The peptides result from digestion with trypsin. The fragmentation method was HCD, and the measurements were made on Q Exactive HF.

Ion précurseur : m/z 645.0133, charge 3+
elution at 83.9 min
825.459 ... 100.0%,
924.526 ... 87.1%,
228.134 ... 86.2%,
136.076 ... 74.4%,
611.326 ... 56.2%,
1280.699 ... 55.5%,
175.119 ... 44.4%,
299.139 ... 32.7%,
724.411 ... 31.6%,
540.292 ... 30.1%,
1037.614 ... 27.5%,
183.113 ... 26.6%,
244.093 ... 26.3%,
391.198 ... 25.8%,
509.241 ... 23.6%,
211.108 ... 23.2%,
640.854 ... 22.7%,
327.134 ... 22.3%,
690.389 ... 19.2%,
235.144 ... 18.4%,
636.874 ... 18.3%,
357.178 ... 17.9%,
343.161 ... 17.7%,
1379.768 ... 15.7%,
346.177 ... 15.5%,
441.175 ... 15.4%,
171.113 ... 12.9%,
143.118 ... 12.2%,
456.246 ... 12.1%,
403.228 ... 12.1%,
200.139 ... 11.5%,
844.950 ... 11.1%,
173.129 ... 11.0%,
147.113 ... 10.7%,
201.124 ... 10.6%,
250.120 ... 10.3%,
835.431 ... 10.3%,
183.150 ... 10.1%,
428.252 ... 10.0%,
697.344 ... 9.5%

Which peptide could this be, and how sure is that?
LNYYVGGEIVTIAHLDR
Match probability: 0.99

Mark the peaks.
ion	m/z
imm. Y	136.076
int VT-CO	173.129
y1+	175.119
int VT-H2O	183.113
a2+	200.139
int VT	201.124
b2-NH3+	211.108
b2+	228.134
int GGE	244.093
int YY-CO	299.139
int YY	327.134
int VGGE	343.161
int GGEI	357.178
b3+	391.198
y3+	403.228
int NYY	441.175
y4+	540.292
y5+	611.326
y12++	640.854
y13++	690.389
y6+	724.411
y7+	825.459
y8+	924.526
y9+	1037.614
y12+	1280.699
y13+	1379.768

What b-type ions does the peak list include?
b2 and b3.

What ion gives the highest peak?
m/z 825.459 is due to y7+, that is, the last 7 residues (TIAHLDR), charge 1+.